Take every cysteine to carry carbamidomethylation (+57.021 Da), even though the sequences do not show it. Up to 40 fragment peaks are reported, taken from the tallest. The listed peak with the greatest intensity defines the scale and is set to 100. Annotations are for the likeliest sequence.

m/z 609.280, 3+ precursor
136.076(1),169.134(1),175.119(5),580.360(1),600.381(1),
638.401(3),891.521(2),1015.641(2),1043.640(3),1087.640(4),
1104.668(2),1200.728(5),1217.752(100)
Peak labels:
- 175.119: y1
- 136.076: imm. Y
Assignment: EAGAYEVYDGPADLAER
Confidence: tentative, 60%
Neutral mass: 1824.818 Da

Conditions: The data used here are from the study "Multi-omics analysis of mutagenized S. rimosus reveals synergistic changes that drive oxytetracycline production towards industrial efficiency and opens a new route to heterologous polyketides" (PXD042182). The sample material stems from Streptomyces rimosus subsp. rimosus. Sample conditions: material: cells. Digestion of the proteins employed trypsin. The mass spectrometer used for acquisition was Q Exactive HF. The software merged each recognised isotope cluster into one peak at charge 1.